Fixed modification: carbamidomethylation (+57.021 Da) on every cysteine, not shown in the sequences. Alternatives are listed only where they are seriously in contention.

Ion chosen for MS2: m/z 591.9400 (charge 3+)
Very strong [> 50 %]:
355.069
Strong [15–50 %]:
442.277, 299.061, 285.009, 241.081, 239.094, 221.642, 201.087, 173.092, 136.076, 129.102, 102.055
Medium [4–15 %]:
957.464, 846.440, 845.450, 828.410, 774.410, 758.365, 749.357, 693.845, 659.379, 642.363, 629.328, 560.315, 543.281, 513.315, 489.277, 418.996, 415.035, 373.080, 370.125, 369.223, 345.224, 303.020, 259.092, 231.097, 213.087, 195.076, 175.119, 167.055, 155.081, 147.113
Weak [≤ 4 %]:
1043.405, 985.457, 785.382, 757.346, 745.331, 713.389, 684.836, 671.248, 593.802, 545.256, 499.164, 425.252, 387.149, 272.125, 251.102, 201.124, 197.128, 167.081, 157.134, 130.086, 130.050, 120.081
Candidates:
1. EEEEATKEDAEAPGIR (0.99)
PTMs: none
Calculated monoisotopic mass: 1772.8065 Da
Protein: Hepatoma-derived growth factor (HDGF, P51858)
Measured neutral mass: 1772.798 Da
Explained peaks:
102.06 a1
175.12 y1
221.64 y4²⁺
231.10 a2
241.08 b2-H2O
259.09 b2
272.13 int AEA
345.22 y3
370.13 b3-H2O
387.15 int DAEA
425.25 y4-NH3
442.28 y4
499.16 b4-H2O
513.32 y5
543.28 y10²⁺
593.80 y11²⁺
629.33 y12²⁺
642.36 y6
671.25 b6-H2O
684.84 y13-H2O²⁺
693.85 y13²⁺
713.39 y7
749.36 y14-H2O²⁺
758.37 y14²⁺
828.41 y8
957.46 y9
1043.41 b9-H2O

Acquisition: The sample was obtained from Homo sapiens. Fragmented using HCD.